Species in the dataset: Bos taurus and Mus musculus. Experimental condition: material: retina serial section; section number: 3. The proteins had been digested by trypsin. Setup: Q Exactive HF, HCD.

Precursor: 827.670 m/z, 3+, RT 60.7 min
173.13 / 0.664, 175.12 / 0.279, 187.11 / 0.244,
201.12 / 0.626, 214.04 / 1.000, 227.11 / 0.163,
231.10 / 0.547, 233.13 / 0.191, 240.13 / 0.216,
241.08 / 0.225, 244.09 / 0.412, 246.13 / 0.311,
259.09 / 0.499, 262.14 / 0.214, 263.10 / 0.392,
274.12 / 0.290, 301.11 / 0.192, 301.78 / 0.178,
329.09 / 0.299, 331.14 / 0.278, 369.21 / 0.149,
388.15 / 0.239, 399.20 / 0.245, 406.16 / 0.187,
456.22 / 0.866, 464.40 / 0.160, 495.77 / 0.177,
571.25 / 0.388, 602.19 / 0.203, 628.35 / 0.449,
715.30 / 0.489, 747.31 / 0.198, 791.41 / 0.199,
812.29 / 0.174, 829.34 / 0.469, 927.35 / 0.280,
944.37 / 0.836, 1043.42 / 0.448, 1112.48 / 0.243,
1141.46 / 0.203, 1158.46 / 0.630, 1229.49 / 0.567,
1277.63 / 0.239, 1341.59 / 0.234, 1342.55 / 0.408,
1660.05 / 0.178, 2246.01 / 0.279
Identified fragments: 262.14: y2 +DK | 399.20: y3 +H | 456.22: y4 +G | 571.25: y5 +N[Deamidated] | 715.30: y7 +SG | 829.34: y8 +N | 944.37: y9 +D | 1043.42: y10 +V | 1158.46: y11 +D | 1229.49: y12 +A | 259.09: b2 +EE | 406.16: b3 +F | 927.35: y9-NH3 | 1141.46: y11-NH3 | 241.08: b2-H2O | 388.15: b3-H2O | 231.10: a2 | 244.09: int(DQ) | 246.13: int(C[Carbamidomethyl]L-CO) | 263.10: int(FD) | 274.12: int(C[Carbamidomethyl]L) | 301.11: int(DQG) | 331.14: int(GC[Carbamidomethyl]L)
Matches:
#1 EEFDQGC[Carbamidomethyl]LC[Carbamidomethyl]LADVDNSGN[Deamidated]GHDK (confident, 98%)
Mods: carbamidomethylation on C7, carbamidomethylation on C9 and deamidation on N18
Molecular formula: C99H149N29O42S2
Share of listed intensity explained: 56%
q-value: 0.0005
Source protein: Protein PTHB1 (Bbs9, Q811G0)
Organism: Mus musculus
Measured neutral mass: 2479.988 Da